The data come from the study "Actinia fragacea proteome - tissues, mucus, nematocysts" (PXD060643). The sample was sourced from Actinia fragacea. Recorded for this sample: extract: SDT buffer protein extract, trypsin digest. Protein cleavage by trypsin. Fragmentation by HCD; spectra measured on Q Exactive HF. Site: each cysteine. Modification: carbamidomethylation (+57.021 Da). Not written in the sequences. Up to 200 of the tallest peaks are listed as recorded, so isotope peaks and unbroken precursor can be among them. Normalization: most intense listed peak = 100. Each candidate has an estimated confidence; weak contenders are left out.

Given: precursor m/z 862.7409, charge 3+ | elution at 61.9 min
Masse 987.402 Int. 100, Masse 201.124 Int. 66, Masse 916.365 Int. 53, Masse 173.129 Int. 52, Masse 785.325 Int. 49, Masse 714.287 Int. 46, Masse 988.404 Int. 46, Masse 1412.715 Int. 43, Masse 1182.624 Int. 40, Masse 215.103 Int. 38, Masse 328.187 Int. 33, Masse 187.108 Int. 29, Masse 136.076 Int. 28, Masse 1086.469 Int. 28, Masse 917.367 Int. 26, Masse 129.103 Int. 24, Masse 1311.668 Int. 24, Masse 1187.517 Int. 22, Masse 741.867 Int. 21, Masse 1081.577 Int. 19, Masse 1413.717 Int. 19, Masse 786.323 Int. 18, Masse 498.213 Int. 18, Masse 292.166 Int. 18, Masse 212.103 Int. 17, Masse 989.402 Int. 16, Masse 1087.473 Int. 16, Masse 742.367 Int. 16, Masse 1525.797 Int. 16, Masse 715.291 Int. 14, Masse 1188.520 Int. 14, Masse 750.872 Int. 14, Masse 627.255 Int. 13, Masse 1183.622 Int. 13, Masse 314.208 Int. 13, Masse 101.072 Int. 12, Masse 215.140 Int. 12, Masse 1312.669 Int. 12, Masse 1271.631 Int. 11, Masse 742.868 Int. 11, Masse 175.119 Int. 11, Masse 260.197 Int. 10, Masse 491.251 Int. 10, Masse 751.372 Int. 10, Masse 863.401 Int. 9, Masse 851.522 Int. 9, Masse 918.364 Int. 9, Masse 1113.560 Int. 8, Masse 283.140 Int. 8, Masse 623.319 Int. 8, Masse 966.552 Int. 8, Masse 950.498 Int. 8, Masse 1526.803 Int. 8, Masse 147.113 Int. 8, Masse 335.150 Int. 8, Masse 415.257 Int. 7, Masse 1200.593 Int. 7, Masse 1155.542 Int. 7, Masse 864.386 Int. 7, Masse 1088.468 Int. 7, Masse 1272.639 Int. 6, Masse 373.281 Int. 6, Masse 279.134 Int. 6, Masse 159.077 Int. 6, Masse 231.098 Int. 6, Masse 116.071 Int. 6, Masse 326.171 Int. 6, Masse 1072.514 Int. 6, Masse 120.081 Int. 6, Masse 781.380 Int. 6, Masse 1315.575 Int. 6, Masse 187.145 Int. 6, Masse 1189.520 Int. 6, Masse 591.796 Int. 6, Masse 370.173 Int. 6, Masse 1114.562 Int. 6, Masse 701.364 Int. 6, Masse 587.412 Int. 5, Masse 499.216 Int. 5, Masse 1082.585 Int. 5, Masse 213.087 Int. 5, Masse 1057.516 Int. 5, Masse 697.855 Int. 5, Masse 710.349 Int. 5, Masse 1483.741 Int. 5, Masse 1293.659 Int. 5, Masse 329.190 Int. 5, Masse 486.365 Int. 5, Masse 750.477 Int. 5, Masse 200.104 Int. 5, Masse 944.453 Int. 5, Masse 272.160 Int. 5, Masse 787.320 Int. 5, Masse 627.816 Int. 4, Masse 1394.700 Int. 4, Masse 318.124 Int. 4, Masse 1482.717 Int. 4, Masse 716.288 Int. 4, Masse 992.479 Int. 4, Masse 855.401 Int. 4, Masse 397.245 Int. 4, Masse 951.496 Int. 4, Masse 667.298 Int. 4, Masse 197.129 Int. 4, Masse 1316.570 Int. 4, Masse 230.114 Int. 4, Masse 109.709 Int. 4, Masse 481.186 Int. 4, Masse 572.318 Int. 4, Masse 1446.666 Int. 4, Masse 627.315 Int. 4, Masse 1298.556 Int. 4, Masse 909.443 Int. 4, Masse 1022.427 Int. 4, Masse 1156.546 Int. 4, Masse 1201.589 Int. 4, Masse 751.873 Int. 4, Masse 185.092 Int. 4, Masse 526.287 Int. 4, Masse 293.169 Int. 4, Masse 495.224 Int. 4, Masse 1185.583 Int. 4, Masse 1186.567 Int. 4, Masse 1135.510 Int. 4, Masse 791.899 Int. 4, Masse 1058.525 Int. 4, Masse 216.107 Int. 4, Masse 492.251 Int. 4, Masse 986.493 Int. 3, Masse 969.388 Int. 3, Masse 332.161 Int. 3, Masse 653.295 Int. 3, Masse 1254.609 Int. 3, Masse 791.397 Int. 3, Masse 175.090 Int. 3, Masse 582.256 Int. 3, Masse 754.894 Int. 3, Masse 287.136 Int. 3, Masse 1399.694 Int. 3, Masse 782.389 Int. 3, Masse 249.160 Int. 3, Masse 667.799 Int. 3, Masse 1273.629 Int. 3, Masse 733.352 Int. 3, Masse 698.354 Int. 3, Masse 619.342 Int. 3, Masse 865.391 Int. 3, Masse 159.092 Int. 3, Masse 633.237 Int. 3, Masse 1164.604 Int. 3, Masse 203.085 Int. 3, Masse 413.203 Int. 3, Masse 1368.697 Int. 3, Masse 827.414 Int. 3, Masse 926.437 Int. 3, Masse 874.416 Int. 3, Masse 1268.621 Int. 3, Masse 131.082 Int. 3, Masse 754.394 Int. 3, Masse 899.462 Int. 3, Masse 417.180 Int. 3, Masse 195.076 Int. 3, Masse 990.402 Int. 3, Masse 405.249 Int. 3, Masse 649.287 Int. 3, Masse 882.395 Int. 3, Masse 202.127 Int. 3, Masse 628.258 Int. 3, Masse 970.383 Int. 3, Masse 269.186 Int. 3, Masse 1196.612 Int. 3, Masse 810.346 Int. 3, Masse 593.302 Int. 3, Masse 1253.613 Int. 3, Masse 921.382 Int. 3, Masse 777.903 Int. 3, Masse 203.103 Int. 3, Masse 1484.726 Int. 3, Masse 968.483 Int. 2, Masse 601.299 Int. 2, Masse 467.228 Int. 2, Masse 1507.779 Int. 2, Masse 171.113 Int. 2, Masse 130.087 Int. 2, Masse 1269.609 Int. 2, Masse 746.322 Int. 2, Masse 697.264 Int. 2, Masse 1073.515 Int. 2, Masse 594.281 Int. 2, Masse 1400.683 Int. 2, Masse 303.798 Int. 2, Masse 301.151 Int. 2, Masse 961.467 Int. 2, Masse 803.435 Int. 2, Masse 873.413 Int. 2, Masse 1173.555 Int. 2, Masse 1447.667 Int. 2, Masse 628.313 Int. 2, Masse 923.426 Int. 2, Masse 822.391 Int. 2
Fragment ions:
  175.119 y1 +R
  335.150 y2 +C
  498.213 y3 +Y
  627.255 y4 +E
  714.287 y5 +S
  785.325 y6 +A
  916.365 y7 +M
  987.402 y8 +A
  1086.469 y9 +V
  1187.517 y10 +T
  1315.575 y11 +Q
  1186.567 y20++
  215.103 b2 +DV
  328.187 b3 +I
  491.251 b4 +Y
  619.342 b5 +K
  803.435 b7 +PS
  950.498 b8 +F
  1113.560 b9 +Y
  1200.593 b10 +S
  1271.631 b11 +A
  1399.694 b12 +Q
  750.872 b13++ +T
  318.124 y2-NH3
  481.186 y3-NH3
  697.264 y5-NH3
  969.388 y8-H2O
  1298.556 y11-NH3
  649.287 y11-H2O++
  810.346 y14-NH3++
  591.796 b10-H2O++
  1253.613 b11-H2O
  1254.609 b11-NH3
  627.315 b11-H2O++
  1482.717 b13-H2O
  741.867 b13-H2O++
  791.397 b14-H2O++
  791.899 b14-NH3++
  827.414 b15-NH3++
  187.108 a2
  131.082 internal SA-CO
  159.077 internal SA
  171.113 internal VA
  173.129 internal TV-CO
  175.090 internal AM-CO
  185.092 internal PS
  200.104 internal AQ
  201.124 internal TV
  203.085 internal AM
  212.103 internal QT-H2O
  230.114 internal QT
  272.160 internal TVA
  283.140 internal AQT-H2O
  287.136 internal SAQ
  292.166 internal YK
  301.151 internal AQT
  332.161 internal PSF
  405.249 internal IYK
  495.224 internal PSFY
  582.256 internal PSFYS
  653.295 internal PSFYSA
  101.072 imm(Q)
  120.081 imm(F)
  136.076 imm(Y)
  202.127 internal TV isotope
  216.107 b2 isotope
  293.169 internal YK isotope
  329.190 b3 isotope
  492.251 b4 isotope
  499.216 y3 isotope
  627.816 b11-H2O++ isotope
  628.258 y4 isotope
  628.313 b11-H2O++ 2nd isotope
  715.291 y5 isotope
  716.288 y5 2nd isotope
  742.367 b13-H2O++ isotope
  742.868 b13-H2O++ 2nd isotope
  751.372 b13++ isotope
  751.873 b13++ 2nd isotope
  786.323 y6 isotope
  787.320 y6 2nd isotope
  917.367 y7 isotope
  918.364 y7 2nd isotope
  951.496 b8 isotope
  970.383 y8-H2O isotope
  988.404 y8 isotope
  989.402 y8 2nd isotope
  990.402 y8 3rd isotope
  1087.473 y9 isotope
  1088.468 y9 2nd isotope
  1114.562 b9 isotope
  1188.520 y10 isotope
  1189.520 y10 2nd isotope
  1201.589 b10 isotope
  1272.639 b11 isotope
  1316.570 y11 isotope
Likeliest peptide: DVIYKPSFYSAQTVAMASEYCR
Reliability: confident, 99%
Chemical formula: C115H172N28O36S2 | Theoretical neutral mass: 2585.1930 Da | Precursor error: +3.0 ppm | Explained intensity: 65% | Bond coverage: 19 of 21 | Source protein: EGF and laminin G domain-containing protein-like (LOC116295432, A0A6P8HRT5)